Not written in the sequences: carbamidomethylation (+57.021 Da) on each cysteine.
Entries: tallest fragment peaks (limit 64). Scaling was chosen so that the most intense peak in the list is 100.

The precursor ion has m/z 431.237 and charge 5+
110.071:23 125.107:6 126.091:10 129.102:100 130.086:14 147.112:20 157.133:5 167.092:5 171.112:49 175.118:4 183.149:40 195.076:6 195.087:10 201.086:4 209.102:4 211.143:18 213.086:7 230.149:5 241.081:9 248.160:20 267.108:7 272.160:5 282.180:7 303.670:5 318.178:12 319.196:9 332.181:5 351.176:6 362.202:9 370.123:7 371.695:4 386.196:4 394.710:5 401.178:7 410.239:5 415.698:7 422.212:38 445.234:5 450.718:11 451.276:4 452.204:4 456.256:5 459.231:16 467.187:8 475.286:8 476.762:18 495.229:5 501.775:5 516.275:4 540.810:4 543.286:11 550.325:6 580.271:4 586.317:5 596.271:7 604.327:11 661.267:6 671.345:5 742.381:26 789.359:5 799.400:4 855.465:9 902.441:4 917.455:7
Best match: (+42.01)-KKGHHEAEIKPLAQSHATK, 0.98
Elemental formula: C94H154N30O28
Share of listed intensity explained: 50%
Bond coverage: 11 of 18
From protein: Myoglobin (MB, P02144)
Residues: 79-97
Measured neutral mass: 2151.149 Da
Order not fixed by the main ion series: K2-I9
Annotated peaks:
- 110.071: imm H
- 129.102: y1-H2O+
- 130.086: y1-NH3+
- 147.112: y1+
- 171.112: b1+
- 230.149: y2-H2O+
- 248.160: y2+
- 282.180: b2-NH3+
- 318.178: y9+++
- 319.196: y3+
- 371.695: y7++
- 410.239: PLAQ internal
- 456.256: y4+
- 467.187: HEAE internal
- 476.762: y9++
- 540.810: y10++
- 543.286: y5+
- 671.345: y6+
- 742.381: y7+
- 855.465: y8+

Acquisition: The sample is from Homo sapiens. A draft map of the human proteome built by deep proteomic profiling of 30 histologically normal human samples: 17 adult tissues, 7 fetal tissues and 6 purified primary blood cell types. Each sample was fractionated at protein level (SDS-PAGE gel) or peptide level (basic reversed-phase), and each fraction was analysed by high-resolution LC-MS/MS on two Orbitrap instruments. Recorded for this sample: clinical group: histologically normal; time: adult; material: heart; extract: SDS-PAGE gel protein fractionation; method: gel fractionation, LTQ Orbitrap Elite; fraction: 19. The protease here was trypsin. The method of fragmentation was HCD.